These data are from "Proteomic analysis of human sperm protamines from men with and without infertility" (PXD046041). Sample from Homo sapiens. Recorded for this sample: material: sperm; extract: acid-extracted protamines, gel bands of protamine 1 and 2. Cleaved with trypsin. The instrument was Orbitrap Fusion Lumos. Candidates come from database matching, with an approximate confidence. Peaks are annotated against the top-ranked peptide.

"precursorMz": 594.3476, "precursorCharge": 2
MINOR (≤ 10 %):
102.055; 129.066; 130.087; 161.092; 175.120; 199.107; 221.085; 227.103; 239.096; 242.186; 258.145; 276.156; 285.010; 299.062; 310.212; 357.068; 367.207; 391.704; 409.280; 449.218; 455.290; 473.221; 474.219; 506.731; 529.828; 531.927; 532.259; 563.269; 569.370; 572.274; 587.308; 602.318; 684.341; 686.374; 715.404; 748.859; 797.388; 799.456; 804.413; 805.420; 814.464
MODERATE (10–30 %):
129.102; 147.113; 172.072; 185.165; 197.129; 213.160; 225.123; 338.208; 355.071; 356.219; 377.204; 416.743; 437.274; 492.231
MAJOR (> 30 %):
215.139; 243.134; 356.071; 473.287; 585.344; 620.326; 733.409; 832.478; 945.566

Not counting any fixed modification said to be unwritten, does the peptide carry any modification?
Negative.

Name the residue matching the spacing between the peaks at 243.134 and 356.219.
Difference 113.085, in line with leucine or isoleucine (L/I) (residue mass 113.084).

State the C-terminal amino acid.
K (lysine).

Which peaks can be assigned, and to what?
147.11 y1 +K, 276.16 y2 +E, 377.20 y3 +T, 492.23 y4 +D, 620.33 y5 +K, 733.41 y6 +I, 367.21 y6 2+, 832.48 y7 +V, 416.74 y7 2+, 945.57 y8 +I, 473.29 y8 2+, 529.83 y9 2+ +I, 243.13 b2 +EI, 356.22 b3 +I, 455.29 b4 +V, 129.10 y1-H2O, 130.09 y1-NH3, 258.15 y2-H2O, 474.22 y4-H2O, 602.32 y5-H2O, 715.40 y6-H2O, 814.46 y7-H2O, 225.12 b2-H2O, 338.21 b3-H2O, 437.27 b4-H2O, 102.06 a1, 215.14 a2, 585.34 p-H2O 2+, 185.17 internal-IV-CO, 213.16 internal-IV, 242.19 internal-IK

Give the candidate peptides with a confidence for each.
EIIVIKDTEK
Est. probability: 99%
Also possible: nothing close

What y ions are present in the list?
y1, y2, y3, y4, y5, y6, y7, y8 and y9.

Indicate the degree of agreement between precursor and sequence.
The m/z calculates to 594.3477, so the error is -0.2 ppm.